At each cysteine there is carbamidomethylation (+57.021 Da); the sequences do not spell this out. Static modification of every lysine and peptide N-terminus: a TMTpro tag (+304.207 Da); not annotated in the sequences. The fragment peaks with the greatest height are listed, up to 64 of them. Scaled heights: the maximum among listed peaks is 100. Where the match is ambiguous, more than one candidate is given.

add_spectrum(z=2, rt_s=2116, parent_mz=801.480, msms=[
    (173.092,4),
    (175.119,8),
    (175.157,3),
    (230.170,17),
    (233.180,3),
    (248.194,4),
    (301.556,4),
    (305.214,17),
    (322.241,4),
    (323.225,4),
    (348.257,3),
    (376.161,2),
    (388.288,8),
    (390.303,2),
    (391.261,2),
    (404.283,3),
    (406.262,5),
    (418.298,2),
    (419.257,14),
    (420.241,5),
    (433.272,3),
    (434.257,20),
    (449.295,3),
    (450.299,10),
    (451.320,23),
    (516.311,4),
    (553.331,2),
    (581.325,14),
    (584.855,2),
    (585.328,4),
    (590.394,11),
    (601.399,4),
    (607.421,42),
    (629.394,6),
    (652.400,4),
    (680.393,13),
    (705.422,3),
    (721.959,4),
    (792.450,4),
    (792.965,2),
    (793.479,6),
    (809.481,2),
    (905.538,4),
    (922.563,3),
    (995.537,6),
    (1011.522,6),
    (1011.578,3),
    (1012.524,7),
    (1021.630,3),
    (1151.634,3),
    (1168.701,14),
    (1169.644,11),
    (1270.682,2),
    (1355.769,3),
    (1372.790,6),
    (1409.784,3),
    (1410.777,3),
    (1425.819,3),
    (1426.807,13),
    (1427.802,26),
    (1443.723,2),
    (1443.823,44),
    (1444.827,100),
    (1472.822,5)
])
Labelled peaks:
* 451.32 = y1 +K
* 607.42 = y2 +R
* 809.48 = y4 +SD
* 922.56 = y5 +I
* 1021.63 = y6 +V
* 1168.70 = y7 +F
* 584.86 = y7^2
* 434.26 = b1 +E
* 581.33 = b2 +F
* 680.39 = b3 +V
* 793.48 = b4 +I
* 995.54 = b6 +SD
* 1151.63 = b7 +R
* 590.39 = y2-NH3
* 705.42 = y3-NH3
* 792.45 = y4-NH3
* 905.54 = y5-NH3
* 406.26 = a1
* 553.33 = a2
* 652.40 = a3
* 792.97 = parent-NH3^2
* 305.21 = whole tag
Possible identities:
1. EFVISDRK, 99%
Modifications: only the fixed ones; Bond coverage: 6 of 7; Protein match: Coactosin-like protein (Cotl1, B0BNA5); Protein's organism: Rattus norvegicus

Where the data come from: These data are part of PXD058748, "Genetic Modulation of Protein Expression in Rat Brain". Sample source (organism): Rattus norvegicus. Conditions of this sample: material: whole brain. Proteins were proteolysed with trypsin. Recorded with HCD fragmentation (instrument: Orbitrap Fusion).